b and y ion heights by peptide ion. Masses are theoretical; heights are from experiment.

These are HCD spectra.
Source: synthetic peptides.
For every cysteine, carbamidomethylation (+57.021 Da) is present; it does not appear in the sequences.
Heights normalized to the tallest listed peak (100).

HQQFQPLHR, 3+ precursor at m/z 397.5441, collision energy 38
175.119 96 y(1)
266.125 53 b(2)
312.178 28 y(2)
394.183 59 b(3)
425.262 35 y(3)
522.315 100 y(4)
527.283 46 y(8)(2+)
541.252 19 b(4)

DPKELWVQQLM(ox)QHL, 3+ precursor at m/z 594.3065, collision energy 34
132.102 85 y(1)
213.087 11 b(2)
269.161 66 y(2)
329.173 9 y(5)(2+)
341.182 14 b(3)
385.198 29 b(6)(2+)
397.219 21 y(3)
434.732 3 b(7)(2+)
470.225 19 b(4)
498.761 4 b(8)(2+)
544.255 45 y(4)
583.309 48 b(5)
657.339 49 y(5)
769.388 100 b(6)
785.397 27 y(6)
833.443 10 y(13)(2+)
868.456 27 b(7)
913.456 14 y(7)
996.515 5 b(8)
1012.524 5 y(8)

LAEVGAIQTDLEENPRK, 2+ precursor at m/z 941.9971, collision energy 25
147.113 3 y(1)
185.128 31 b(2)
303.214 2 y(2)
314.171 73 b(3)
400.267 50 y(3)
413.239 32 b(4)
470.261 17 b(5)
514.310 47 y(4)
541.298 80 b(6)
615.310 5 y(10)(2+)
643.352 27 y(5)
654.382 51 b(7)
671.852 14 y(11)(2+)
707.370 16 y(12)(2+)
735.881 52 y(13)(2+)
772.395 25 y(6)
782.441 18 b(8)
785.415 73 y(14)(2+)
849.936 49 y(15)(2+)
868.944 5 b(16)(2+)
883.488 10 b(9)
885.479 59 y(7)
998.515 20 b(10)
1000.506 37 y(8)
1101.553 62 y(9)
1111.599 6 b(11)
1229.612 100 y(10)
1240.642 5 b(12)
1342.696 50 y(11)
1369.685 6 b(13)
1413.733 16 y(12)
1470.755 55 y(13)
1483.728 7 b(14)
1569.823 8 y(14)

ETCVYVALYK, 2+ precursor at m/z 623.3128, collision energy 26
147.113 6 y(1)
231.098 7 b(2)
310.176 16 y(2)
378.718 1 y(6)(2+)
391.128 7 b(3)
423.260 10 y(3)
428.252 1 y(7)(2+)
490.197 2 b(4)
494.297 26 y(4)
508.268 18 y(8)(2+)
558.792 4 y(9)(2+)
593.366 29 y(5)
653.260 1 b(5)
752.328 1 b(6)
756.429 100 y(6)
823.365 1 b(7)
855.497 33 y(7)
936.450 1 b(8)
1015.528 26 y(8)
1116.576 1 y(9)

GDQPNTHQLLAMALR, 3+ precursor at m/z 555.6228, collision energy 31
173.056 24 b(2)
175.119 11 y(1)
288.203 2 y(2)
301.114 10 b(3)
359.240 11 y(3)
490.281 23 y(4)
526.805 12 y(9)(2+)
561.318 57 y(5)
577.329 8 y(10)(2+)
634.351 9 y(11)(2+)
674.402 41 y(6)
682.877 100 y(12)(2+)
746.906 2 y(13)(2+)
787.486 22 y(7)
915.544 26 y(8)
991.459 2 b(9)
1052.603 9 y(9)
1153.651 2 y(10)

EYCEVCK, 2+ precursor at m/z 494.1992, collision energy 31
147.113 22 y(1)
307.143 100 y(2)
348.146 26 y(5)(2+)
406.212 42 y(3)
535.254 34 y(4)
695.285 59 y(5)

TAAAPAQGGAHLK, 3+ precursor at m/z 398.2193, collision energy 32
147.113 20 y(1)
173.092 54 b(2)
244.129 45 b(3)
260.197 11 y(2)
263.161 4 y(5)(2+)
291.672 5 y(6)(2+)
315.166 39 b(4)
397.256 12 y(3)
412.219 23 b(5)
439.746 100 y(9)(2+)
475.264 16 y(10)(2+)
483.256 5 b(6)
525.314 13 y(5)
582.336 79 y(6)
710.394 29 y(7)
781.432 37 y(8)
878.484 23 y(9)

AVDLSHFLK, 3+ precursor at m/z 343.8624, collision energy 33
147.113 77 y(1)
171.113 28 b(2)
260.197 30 y(2)
272.666 17 y(4)(2+)
286.140 12 b(3)
316.182 16 y(5)(2+)
372.724 8 y(6)(2+)
399.224 4 b(4)
407.265 77 y(3)
430.237 7 y(7)(2+)
486.256 11 b(5)
544.324 36 y(4)
631.356 100 y(5)
744.440 15 y(6)
859.467 18 y(7)

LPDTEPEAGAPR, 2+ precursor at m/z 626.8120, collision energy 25
175.119 1 y(1)
211.144 6 b(2)
272.172 4 y(2)
326.171 8 b(3)
343.209 1 y(3)
349.185 4 y(7)(2+)
400.230 5 y(4)
413.706 1 y(8)(2+)
427.219 6 b(4)
471.267 6 y(5)
521.744 1 y(10)(2+)
556.261 28 b(5)
570.270 100 y(11)(2+)
600.310 2 y(6)
653.314 1 b(6)
697.363 81 y(7)
782.357 2 b(7)
826.405 11 y(8)
853.394 1 b(8)
910.415 1 b(9)
927.453 13 y(9)
981.452 2 b(10)
1042.480 20 y(10)
1078.505 1 b(11)
1139.533 5 y(11)

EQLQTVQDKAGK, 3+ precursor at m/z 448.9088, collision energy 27
147.113 5 y(1)
202.137 2 y(4)(2+)
204.134 7 y(2)
258.108 16 b(2)
259.650 3 y(5)(2+)
275.171 9 y(3)
323.680 18 y(6)(2+)
373.214 29 y(7)(2+)
403.266 13 y(4)
423.738 100 y(8)(2+)
487.767 55 y(9)(2+)
499.251 3 b(4)
518.293 23 y(5)
544.309 93 y(10)(2+)
608.338 3 y(11)(2+)
646.352 59 y(6)
745.420 16 y(7)
846.468 32 y(8)
974.527 1 y(9)

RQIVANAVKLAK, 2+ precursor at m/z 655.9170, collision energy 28
147.113 33 y(1)
218.150 25 y(2)
331.234 44 y(3)
377.222 14 b(7)(2+)
459.329 22 y(4)
497.319 6 b(4)
547.346 98 b(10)(2+)
582.864 90 b(11)(2+)
682.399 11 b(6)
753.437 22 b(7)
852.505 100 b(8)
980.600 39 b(9)

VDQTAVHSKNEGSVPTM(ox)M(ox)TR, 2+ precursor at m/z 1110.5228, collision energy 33
343.161 14 b(3)
515.246 71 b(5)
614.314 48 b(6)
751.373 61 b(7)
768.338 100 y(6)
803.869 49 y(14)(2+)
838.405 54 b(8)
853.403 19 y(15)(2+)
939.446 19 y(17)(2+)
966.500 25 b(9)
1003.475 62 y(18)(2+)
1011.460 19 y(9)
1080.543 17 b(10)
1209.586 20 b(11)
1452.708 57 b(14)
1469.672 24 y(13)

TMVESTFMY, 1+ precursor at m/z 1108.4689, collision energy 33
182.081 4 y(1)
233.095 100 b(2)
313.122 25 y(2)
332.164 70 b(3)
460.190 3 y(3)
461.206 60 b(4)
548.238 16 b(5)
649.286 11 b(6)
796.355 3 b(7)